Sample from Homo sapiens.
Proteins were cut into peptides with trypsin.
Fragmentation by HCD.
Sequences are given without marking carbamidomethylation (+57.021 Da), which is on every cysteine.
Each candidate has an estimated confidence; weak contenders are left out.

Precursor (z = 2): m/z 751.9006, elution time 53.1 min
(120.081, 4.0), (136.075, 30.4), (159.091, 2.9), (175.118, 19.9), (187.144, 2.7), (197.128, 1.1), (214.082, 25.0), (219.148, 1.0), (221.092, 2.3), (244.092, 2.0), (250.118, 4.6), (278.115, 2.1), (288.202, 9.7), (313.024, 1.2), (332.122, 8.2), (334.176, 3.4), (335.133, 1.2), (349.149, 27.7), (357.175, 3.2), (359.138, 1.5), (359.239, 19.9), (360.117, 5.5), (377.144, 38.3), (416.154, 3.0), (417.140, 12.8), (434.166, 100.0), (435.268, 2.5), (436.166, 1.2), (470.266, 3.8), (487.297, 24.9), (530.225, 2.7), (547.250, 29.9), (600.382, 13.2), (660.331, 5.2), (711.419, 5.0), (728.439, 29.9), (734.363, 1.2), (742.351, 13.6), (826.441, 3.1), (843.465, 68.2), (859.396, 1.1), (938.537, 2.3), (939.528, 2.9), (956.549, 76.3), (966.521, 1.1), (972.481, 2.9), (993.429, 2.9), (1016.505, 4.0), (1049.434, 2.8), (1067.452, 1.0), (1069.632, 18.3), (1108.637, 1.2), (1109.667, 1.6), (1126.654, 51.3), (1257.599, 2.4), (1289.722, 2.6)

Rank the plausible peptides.
(+42.01)-GNYGLLDQIQALR - 0.99

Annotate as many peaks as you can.
y1 175.118, y2 288.202, y3 359.239, y4 487.297, y5 600.382, y6 728.439, y7 843.465, y8 956.549, y9 1069.632, y10 1126.654, y11 1289.722, b2 214.082, b3 377.144, b4 434.166, b5 547.250, b6 660.331, b9 1016.505, y4-NH3 470.266, y6-NH3 711.419, y7-NH3 826.441, y8-H2O 938.537, y8-NH3 939.528, y10-H2O 1108.637, b3-NH3 360.117, b4-H2O 416.154, b4-NH3 417.140, b5-NH3 530.225, a3 349.149, internal YG 221.092, internal DQ 244.092, internal NY-CO 250.118, internal NY 278.115, internal YGL 334.176, internal NYG 335.133, internal LDQ 357.175, Imm-Y 136.075

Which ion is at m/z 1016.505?
For m/z 1016.505, the assignment is b9: the first 9 residues (GNYGLLDQI), charge 1+.

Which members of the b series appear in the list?
b2, b3, b4, b5, b6 and b9.